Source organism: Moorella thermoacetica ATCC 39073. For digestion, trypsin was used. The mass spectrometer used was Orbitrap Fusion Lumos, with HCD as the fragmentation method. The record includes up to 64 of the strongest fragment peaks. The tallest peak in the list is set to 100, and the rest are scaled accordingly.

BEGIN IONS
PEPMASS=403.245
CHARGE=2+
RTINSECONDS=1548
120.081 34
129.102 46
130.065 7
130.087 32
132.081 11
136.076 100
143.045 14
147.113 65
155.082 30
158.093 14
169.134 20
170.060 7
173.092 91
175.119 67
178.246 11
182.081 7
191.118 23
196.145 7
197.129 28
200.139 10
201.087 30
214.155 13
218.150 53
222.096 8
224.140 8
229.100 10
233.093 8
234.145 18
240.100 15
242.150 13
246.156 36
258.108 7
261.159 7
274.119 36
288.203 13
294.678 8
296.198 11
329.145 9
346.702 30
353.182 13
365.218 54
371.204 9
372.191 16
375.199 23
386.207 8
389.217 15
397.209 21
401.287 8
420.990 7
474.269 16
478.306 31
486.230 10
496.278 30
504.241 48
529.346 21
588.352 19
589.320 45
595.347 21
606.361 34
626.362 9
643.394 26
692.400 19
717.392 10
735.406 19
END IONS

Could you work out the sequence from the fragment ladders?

The precursor ion (m/z 403.245, charge 2+) has a neutral mass of 804.475 Da.

y series read C-terminus first; origin at water plus a proton (19.018):
y1 147.113: +128.095 = K
y2 234.145: +87.032 = S
y3 397.209: +163.064 = Y
y4 496.278: +99.069 = V
y5 595.347: +99.069 = V
y6 692.400: +97.053 = P
From the final y ion to the full peptide (MH+): 113.08 = L/I

IPVVYSK, calculated mass 804.475 Da, is the peptide that was matched. These steps cannot tell L from I.

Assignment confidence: 99%
Marked peaks: y1-H2O 129.102, y1-NH3 130.087, imm(Y) 136.076, y1 147.113, y2 234.145, internal-PVV 296.198, y6++ 346.702, y3 397.209, y4 496.278, y5 595.347, y6 692.400
Likely also present: AEQLFAK, 2+, precursor 403.72. Ions: b2 201.087, y2 218.150, b3 329.145, y3 365.218, y4 478.306, y5 606.361, y6 735.406